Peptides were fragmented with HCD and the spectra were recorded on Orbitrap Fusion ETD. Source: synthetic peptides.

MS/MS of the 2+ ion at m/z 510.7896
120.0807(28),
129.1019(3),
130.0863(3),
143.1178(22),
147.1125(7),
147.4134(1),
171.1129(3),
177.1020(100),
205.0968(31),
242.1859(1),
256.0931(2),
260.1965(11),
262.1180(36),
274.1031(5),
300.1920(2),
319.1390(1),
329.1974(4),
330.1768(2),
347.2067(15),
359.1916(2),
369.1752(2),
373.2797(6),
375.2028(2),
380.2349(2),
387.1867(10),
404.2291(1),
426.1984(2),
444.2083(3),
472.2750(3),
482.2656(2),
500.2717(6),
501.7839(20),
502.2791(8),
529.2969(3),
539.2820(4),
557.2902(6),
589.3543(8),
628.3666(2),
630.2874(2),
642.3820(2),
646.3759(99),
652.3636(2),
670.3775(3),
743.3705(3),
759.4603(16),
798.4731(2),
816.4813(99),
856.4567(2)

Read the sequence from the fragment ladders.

Precursor neutral mass is 1019.565 Da (m/z 510.7896, charge state 2+).

Stepping through the y ions from the C-terminus, beginning from water plus a proton (19.018):
y1 147.1125: +128.0947 = K
y2 260.1965: +113.0840 = L/I
y3 373.2797: +113.0832 = L/I
y5 589.3543: +216.0746 = tentatively D + T, or E + S, order unknown
y6 646.3759: +57.0216 = G
y7 759.4603: +113.0844 = L/I
y8 816.4813: +57.0210 = G
Subtract the last y ion from the whole peptide (MH+): 204.09 = tentatively F + G, order unknown

b ladder as read from the N-terminus, with a proton (1.007) as the base:
b2 205.0968: +204.0895 = tentatively F + G, order unknown
b3 262.1180: +57.0212 = G
b4 375.2028: +113.0848 = L/I

Partial sequence: <204.0895>GLG<216.0746>LLK. Any L could be I.

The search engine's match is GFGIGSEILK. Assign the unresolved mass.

The gap of 204.0895 is GF, calculated 204.090.
The gap of 216.0746 is SE, calculated 216.075.
Total: 1019.565 Da calculated, 1019.565 Da from the precursor.

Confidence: very strong, 99%
Fragment matches:
- 120.0807: immonium F
- 129.1019: y1-H2O
- 130.0863: y1-NH3
- 143.1178: internal GI-CO
- 147.1125: y1
- 171.1129: internal GI
- 177.1020: a2
- 205.0968: b2
- 242.1859: y2-H2O
- 256.0931: internal GSE-H2O
- 260.1965: y2
- 262.1180: b3
- 274.1031: internal GSE
- 347.2067: a4
- 373.2797: y3
- 375.2028: b4
- 380.2349: y7++
- 387.1867: internal IGSE
- 501.7839: prec-H2O++
- 502.2791: prec-NH3++
- 589.3543: y5
- 628.3666: y6-H2O
- 630.2874: b7-H2O
- 646.3759: y6
- 743.3705: b8-H2O
- 759.4603: y7
- 798.4731: y8-H2O
- 816.4813: y8
- 856.4567: b9-H2O